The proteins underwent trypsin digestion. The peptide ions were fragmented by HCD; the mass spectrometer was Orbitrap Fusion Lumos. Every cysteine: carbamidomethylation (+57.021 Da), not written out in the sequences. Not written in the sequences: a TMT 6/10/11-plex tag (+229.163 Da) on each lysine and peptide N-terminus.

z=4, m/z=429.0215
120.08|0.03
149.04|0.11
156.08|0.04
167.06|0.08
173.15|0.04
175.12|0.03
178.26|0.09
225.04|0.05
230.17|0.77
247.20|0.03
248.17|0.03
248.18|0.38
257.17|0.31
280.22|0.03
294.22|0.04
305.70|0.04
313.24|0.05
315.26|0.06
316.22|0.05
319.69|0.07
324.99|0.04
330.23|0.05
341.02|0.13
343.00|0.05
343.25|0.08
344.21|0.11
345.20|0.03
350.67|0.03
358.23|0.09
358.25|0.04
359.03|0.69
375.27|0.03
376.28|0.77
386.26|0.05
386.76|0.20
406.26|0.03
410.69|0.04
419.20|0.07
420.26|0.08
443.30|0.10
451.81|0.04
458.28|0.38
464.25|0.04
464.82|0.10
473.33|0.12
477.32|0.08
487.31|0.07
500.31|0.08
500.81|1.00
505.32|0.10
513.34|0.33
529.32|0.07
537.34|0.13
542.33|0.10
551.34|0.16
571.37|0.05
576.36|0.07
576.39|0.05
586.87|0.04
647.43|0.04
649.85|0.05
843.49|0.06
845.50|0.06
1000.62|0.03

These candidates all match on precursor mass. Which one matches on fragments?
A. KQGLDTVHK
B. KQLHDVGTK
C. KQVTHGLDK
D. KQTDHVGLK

Answer: A

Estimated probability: 0.99
Fragment matches: 230.17 [tag ion], 257.17 [y2^2+], 294.22 [b1^2+], 358.25 [b2^2+], 376.28 [y1], 386.76 [b3^2+], 443.30 [b4^2+], 500.81 [b5^2+], 513.34 [y2], 542.33 [b6-H2O^2+], 551.34 [b6^2+], 1000.62 [b5]